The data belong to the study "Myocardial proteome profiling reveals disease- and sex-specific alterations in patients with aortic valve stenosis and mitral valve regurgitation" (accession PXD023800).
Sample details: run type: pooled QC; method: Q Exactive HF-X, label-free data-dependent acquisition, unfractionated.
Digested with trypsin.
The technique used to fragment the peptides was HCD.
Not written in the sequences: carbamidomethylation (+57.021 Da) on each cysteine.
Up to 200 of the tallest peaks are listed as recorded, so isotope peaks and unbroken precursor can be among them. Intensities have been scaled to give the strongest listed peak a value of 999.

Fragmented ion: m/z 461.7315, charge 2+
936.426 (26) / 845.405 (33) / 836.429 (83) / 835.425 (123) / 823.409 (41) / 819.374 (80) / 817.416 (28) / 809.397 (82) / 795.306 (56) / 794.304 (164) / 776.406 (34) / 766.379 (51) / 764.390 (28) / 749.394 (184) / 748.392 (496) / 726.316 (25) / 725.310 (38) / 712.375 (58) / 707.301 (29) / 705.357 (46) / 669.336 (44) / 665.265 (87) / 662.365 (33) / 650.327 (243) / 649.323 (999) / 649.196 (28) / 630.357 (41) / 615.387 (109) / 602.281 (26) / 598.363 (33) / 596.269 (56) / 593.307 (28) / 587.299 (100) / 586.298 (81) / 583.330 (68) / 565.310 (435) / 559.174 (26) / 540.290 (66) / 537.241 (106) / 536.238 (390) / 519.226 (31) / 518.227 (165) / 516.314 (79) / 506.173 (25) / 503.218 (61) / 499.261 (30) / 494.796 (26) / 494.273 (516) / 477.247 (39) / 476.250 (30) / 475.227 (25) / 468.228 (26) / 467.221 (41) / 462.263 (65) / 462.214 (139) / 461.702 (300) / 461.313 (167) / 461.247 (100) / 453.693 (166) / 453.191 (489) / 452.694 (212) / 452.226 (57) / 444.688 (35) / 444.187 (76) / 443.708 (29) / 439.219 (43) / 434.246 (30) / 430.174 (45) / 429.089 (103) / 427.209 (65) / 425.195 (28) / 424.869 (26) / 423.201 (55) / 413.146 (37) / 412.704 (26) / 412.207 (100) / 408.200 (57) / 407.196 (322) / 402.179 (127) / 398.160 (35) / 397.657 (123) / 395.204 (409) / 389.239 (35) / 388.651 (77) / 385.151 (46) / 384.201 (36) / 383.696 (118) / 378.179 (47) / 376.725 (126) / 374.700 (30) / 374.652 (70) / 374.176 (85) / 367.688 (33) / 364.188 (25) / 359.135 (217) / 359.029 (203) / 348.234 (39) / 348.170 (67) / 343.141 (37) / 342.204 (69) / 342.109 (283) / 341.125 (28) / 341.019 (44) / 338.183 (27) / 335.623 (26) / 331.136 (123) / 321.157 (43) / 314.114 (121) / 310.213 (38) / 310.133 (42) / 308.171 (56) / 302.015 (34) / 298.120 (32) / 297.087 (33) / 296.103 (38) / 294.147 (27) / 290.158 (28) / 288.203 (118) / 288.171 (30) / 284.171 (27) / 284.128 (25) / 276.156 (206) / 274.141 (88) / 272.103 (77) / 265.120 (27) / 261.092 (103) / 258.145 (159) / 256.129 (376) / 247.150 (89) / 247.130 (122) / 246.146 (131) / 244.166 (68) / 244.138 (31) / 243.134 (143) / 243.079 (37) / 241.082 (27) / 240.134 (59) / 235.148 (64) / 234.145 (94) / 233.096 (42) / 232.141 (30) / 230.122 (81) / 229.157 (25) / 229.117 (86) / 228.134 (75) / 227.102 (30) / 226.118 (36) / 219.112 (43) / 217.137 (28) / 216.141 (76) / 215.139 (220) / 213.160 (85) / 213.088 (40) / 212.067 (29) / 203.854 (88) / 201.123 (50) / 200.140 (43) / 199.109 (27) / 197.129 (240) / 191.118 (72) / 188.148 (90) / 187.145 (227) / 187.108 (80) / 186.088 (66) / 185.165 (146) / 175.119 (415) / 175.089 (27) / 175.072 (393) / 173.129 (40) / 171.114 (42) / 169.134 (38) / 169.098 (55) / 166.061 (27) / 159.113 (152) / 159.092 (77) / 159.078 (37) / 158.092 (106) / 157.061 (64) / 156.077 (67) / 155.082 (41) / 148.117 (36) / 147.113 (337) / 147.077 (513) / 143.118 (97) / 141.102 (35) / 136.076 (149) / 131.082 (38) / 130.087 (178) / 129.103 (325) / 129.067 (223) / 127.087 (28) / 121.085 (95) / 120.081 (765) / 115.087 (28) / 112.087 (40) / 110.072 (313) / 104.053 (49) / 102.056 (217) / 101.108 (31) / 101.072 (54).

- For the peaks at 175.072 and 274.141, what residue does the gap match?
  The gap amounts to 99.069; the matching residue is valine (V) at residue mass 99.068.

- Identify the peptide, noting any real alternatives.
  #1 SSVLEMEK [99%]

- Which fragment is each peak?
  immonium K: 101.108
immonium E: 102.056
immonium M: 104.053
y1-H2O: 129.103
y1-NH3: 130.087
a2: 147.077
y1: 147.113
y1 isotope: 148.117
b2-H2O: 157.061
b2: 175.072
a3: 246.146
b3-H2O: 256.129
y2-H2O: 258.145
b3: 274.141
y2: 276.156
internal VLE: 342.204
internal LEM: 374.176
y6++: 374.700
y3: 407.196
y3 isotope: 408.200
internal LEME: 503.218
y4-H2O: 518.227
y4-H2O isotope: 519.226
y4: 536.238
y4 isotope: 537.241
y5: 649.323
y5 isotope: 650.327
y6: 748.392
y6 isotope: 749.394
y7-H2O: 817.416
y7: 835.425
y7 isotope: 836.429

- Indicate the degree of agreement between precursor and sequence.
  Expected m/z 461.7311; deviation +0.8 ppm.

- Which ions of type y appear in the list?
  y1, y2, y3, y4, y5, y6 and y7.

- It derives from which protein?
  Protein phosphatase 1 regulatory subunit 12B (PPP1R12B, O60237), residues 929 to 936.